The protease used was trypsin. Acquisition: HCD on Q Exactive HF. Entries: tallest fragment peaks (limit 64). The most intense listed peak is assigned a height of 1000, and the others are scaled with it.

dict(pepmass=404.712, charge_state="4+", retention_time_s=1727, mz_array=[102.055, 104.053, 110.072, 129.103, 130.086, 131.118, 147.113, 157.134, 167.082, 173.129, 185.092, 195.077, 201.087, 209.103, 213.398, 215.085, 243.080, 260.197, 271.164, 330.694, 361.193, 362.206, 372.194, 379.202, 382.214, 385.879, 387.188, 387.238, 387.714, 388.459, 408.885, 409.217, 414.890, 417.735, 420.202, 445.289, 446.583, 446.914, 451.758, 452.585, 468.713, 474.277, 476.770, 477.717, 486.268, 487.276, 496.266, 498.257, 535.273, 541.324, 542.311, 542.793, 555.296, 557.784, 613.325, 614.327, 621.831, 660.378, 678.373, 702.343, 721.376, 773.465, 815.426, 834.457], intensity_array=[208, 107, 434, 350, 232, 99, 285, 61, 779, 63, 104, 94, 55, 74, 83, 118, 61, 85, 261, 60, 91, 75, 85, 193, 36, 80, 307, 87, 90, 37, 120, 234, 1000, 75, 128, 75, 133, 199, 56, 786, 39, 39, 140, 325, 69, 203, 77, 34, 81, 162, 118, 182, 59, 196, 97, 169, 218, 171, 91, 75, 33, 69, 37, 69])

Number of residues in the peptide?
Residue count: 13.

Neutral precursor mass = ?
M = (m/z − 1.00728) × 4 = 1614.819 Da.

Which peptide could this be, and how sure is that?
EMLSRLESEHRTK (confident)

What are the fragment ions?
y10+++ 414.89 | y11+++ 452.59 | imm. H 110.07 | y1-H2O 129.10 | y1 147.11 | y4++ 271.16 | y1-NH3 130.09 | y10++ 621.83 | a1 102.06 | y6++ 379.20 | y4 541.32 | imm. M 104.05 | y11++ 678.37 | y3-NH3 387.24 | y9+++ 385.88 | y12+++ 496.27 | int(SRLE) 486.27 | b2-H2O 243.08

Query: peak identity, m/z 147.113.
m/z 147.113 = y1; the last residue (K), charge 1+.

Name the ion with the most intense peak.
Peak at m/z 414.890, assigned y10+++: the last 10 residues (SRLESEHRTK), charge 3+.

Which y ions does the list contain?
y1, y4, y6, y9, y10, y11 and y12.